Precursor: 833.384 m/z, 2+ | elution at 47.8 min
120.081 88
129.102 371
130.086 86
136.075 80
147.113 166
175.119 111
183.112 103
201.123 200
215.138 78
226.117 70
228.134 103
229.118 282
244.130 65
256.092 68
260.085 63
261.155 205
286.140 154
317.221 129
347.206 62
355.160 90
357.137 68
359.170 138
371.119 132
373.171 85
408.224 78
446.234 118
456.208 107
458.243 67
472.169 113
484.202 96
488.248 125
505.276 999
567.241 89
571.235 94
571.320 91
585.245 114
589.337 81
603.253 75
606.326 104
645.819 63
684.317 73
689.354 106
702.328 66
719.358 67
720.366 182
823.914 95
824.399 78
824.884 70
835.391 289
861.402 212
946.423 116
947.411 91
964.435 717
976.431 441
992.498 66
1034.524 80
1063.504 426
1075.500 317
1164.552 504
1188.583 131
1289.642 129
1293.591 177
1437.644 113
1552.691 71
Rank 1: LDGSETVEDNTPFNK, 99%
Calculated monoisotopic mass: 1664.7530 Da; Intensity explained: 62%; Cleavages seen: 13 of 14; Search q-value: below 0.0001; Protein match: Mitochondrial import receptor subunit TOM70 (100121167, A0A7M7G5D9); Neutral mass: 1664.753 Da
Assigned peaks: 147.113 -> y1, 261.155 -> y2, 408.224 -> y3, 505.276 -> y4, 606.326 -> y5, 720.366 -> y6, 835.391 -> y7, 964.435 -> y8, 1063.504 -> y9, 1164.552 -> y10, 1293.591 -> y11, 1437.644 -> y13, 229.118 -> b2, 286.140 -> b3, 373.171 -> b4, 702.328 -> b7, 129.102 -> y1-H2O, 130.086 -> y1-NH3, 244.130 -> y2-NH3, 488.248 -> y4-NH3, 946.423 -> y8-H2O, 947.411 -> y8-NH3, 355.160 -> b4-H2O, 484.202 -> b5-H2O, 585.245 -> b6-H2O, 684.317 -> b7-H2O, 201.123 -> a2, 260.085 -> int. DGS, 359.170 -> int. PFN, 120.081 -> Imm-F

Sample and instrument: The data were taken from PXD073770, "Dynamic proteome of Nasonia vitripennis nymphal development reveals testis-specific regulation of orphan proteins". The material is from Nasonia vitripennis. Protease: trypsin. Source instrument: Q Exactive HF.